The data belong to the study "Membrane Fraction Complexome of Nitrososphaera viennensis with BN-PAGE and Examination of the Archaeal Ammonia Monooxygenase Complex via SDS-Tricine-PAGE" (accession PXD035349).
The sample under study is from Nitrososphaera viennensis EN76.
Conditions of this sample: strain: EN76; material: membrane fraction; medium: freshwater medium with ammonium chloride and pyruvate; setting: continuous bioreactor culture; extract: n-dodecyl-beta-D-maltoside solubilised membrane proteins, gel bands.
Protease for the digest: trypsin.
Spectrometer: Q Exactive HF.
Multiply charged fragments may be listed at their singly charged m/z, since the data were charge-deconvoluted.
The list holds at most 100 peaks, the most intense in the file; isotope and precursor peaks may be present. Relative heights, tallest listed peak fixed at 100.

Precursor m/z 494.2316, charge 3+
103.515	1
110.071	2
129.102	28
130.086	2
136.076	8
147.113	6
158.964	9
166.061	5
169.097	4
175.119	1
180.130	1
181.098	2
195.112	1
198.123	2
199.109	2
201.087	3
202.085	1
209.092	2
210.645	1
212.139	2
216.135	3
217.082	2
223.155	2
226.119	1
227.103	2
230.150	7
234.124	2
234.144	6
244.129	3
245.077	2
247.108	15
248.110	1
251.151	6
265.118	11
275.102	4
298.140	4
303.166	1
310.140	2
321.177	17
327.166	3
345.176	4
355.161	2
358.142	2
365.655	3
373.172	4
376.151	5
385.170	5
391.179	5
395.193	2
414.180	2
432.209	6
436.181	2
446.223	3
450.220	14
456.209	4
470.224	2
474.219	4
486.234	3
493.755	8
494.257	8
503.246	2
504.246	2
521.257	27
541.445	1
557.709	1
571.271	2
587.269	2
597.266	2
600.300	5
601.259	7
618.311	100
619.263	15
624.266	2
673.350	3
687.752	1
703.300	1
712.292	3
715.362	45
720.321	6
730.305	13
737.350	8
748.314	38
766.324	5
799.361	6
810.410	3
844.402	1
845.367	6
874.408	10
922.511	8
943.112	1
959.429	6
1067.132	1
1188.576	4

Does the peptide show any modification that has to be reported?
No.

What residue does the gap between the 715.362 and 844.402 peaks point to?
The match is glutamate (E): gap 129.040, residue mass 129.043.

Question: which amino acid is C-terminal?
K (lysine).

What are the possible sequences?
EYTKDEPPAESSK (99%)

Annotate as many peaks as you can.
129.102 [y(1)-H2O], 130.086 [y(1)-NH3], 136.076 [imm. Y], 147.113 [y(1)], 169.097 [internal PA], 195.112 [internal PP], 199.109 [internal EP-CO], 201.087 [internal AE], 209.092 [internal EP-H2O], 212.139 [internal TK-H2O], 216.135 [y(2)-H2O], 217.082 [internal ES], 227.103 [internal EP], 230.150 [internal TK], 234.144 [y(2)], 244.129 [internal KD], 245.077 [internal DE], 265.118 [a(2)], 275.102 [b(2)-H2O], 298.140 [internal PAE], 303.166 [y(3)-H2O], 310.140 [b(5)-H2O++], 321.177 [y(3)], 327.166 [internal TKD-H2O], 345.176 [internal TKD], 355.161 [internal KDE-H2O], 373.172 [internal KDE], 376.151 [b(3)-H2O], 385.170 [internal PAES], 395.193 [internal EPPA], 432.209 [y(4)-H2O], 450.220 [y(4)], 470.224 [internal KDEP], 474.219 [internal TKDE], 503.246 [y(5)-H2O], 504.246 [b(4)-H2O], 521.257 [y(5)], 600.300 [y(6)-H2O], 618.311 [y(6)], 715.362 [y(7)], 748.314 [b(6)-H2O], 766.324 [b(6)], 844.402 [y(8)], 845.367 [b(7)-H2O], 959.429 [y(9)], 1188.576 [y(11)]

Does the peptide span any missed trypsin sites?
1, located after K4.

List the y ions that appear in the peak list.
y1, y2, y3, y4, y5, y6, y7, y8, y9 and y11.

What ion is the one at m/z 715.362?
At m/z 715.362: y(7), corresponding to the last 7 residues (PPAESSK), charge 1+.

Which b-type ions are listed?
b6.